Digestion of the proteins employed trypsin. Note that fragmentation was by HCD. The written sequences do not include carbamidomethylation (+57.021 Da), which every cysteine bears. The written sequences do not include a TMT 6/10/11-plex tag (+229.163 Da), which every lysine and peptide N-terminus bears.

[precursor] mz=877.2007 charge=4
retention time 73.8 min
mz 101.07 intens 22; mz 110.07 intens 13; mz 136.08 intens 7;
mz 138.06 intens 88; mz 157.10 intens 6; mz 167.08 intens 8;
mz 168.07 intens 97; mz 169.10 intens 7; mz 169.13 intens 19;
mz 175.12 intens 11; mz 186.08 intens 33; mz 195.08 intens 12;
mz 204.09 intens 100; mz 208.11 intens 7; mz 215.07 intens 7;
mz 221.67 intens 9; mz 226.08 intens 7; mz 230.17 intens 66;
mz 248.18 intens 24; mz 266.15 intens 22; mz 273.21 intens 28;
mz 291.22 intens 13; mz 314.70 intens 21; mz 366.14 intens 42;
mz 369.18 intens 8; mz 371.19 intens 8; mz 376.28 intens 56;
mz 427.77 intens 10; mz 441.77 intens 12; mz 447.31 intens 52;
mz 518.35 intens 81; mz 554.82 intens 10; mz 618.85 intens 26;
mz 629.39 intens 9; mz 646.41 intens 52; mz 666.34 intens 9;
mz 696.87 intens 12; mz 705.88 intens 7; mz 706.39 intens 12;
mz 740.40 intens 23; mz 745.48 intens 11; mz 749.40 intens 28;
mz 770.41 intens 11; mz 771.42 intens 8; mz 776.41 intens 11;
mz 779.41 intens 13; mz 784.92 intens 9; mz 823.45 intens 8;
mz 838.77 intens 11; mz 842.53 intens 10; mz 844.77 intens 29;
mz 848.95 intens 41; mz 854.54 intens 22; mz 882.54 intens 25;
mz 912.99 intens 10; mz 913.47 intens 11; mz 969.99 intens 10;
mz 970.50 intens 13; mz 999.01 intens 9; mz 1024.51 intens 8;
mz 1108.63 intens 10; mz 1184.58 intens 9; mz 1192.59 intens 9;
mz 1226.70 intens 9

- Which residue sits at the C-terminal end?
  Residue: lysine (K).

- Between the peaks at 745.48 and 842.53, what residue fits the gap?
  The spacing of 97.05 matches proline (P), whose residue mass is 97.05.

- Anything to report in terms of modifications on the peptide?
  Yes, it carries phosphorylation on S23.

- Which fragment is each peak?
  y1+ +K (376.28), y2+ +A (447.31), y3+ +A (518.35), y4+ +Q (646.41), y5+ +V (745.48), y6+ +P (842.53), b6+ (882.54), b6++ (441.77), b8+ +PE (1108.63), b8++ (554.82), b9++ +Q (618.85), b11++ +SS (705.88), b12++ +S (749.40), b13++ +A (784.92), b14++ +Q (848.95), b15++ +Q (912.99), b16++ +N (969.99), b21++ (1192.59), y4-NH3+ (629.39), y10-H3PO4+ (1226.70), b11-H2O++ (696.87), b12-H2O++ (740.40), b13-NH3++ (776.41), a1+ (273.21), a6+ (854.54), Imm-Q (101.07), cleaved tag (230.17), b11++ isotope (706.39), b16++ isotope (970.50)

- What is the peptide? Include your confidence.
  ARPSQLPEQSSSAQQNGSVSDIS(+79.97)PVQAAK 0.90; else ARPSQLPEQSSSAQQNGSVS(+79.97)DISPVQAAK 0.05

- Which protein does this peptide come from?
  Kinesin-like protein KIF2A (Kif2a, P28740), residues 117 to 145.

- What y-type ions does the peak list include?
  y1, y2, y3, y4, y5 and y6.

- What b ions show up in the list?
  b6, b8, b9, b11, b12, b13, b14, b15, b16 and b21.